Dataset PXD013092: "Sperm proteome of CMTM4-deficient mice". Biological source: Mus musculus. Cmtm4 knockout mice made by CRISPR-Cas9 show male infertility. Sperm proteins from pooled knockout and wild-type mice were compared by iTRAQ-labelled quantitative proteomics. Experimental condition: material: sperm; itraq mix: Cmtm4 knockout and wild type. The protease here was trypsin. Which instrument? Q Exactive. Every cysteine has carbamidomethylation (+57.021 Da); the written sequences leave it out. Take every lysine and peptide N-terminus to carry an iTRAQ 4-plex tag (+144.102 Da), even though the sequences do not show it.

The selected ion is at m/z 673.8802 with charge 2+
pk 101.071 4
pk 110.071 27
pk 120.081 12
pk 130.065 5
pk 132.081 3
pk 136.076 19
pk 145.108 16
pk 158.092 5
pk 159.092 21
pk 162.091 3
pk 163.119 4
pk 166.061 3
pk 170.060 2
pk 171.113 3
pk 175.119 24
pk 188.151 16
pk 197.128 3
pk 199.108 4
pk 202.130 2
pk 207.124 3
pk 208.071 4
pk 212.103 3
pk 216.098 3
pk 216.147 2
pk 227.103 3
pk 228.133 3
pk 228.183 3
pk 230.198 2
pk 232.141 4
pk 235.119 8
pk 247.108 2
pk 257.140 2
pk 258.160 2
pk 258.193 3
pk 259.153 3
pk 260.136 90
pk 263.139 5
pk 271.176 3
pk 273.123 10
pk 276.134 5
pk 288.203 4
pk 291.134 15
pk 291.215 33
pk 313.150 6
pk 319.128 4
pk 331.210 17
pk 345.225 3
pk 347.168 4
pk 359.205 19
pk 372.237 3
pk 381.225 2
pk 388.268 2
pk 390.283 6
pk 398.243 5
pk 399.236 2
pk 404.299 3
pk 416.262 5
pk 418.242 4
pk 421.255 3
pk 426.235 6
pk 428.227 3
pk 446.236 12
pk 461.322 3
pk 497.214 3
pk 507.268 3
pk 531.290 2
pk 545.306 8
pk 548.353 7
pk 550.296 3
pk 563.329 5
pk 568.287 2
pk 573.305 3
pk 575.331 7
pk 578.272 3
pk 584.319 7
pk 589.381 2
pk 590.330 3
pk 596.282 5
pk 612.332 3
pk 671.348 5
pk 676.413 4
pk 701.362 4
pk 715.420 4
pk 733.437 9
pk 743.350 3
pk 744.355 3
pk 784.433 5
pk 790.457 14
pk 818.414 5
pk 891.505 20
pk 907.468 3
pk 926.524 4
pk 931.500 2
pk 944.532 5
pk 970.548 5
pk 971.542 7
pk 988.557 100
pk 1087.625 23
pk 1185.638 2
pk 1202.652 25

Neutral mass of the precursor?
Computed: 1345.746 Da. Method: (m/z − 1.00728) × 2.

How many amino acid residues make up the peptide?
11 residues.

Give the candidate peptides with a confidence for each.
DVPTGGIFQLR (0.99)

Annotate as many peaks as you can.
{"imm(Q)": 101.071, "imm(F)": 120.081, "cleaved tag": 145.108, "y1-NH3": 158.092, "GI internal": 171.113, "y1": 175.119, "VP internal": 197.128, "PT internal": 199.108, "TGG internal": 216.098, "GGI internal": 228.133, "a1": 232.141, "b1": 260.136, "y2-NH3": 271.176, "FQ internal": 276.134, "y2": 288.203, "PTGG internal": 313.150, "a2": 331.210, "b2": 359.205, "y3-NH3": 399.236, "y3": 416.262, "PTGGI internal": 426.235, "y4": 563.329, "PTGGIF internal": 573.305, "b6": 671.348, "y5": 676.413, "y6": 733.437, "b7": 784.433, "y7": 790.457, "y8": 891.505, "b8": 931.500, "y9-H2O": 970.548, "y9": 988.557, "y10": 1087.625}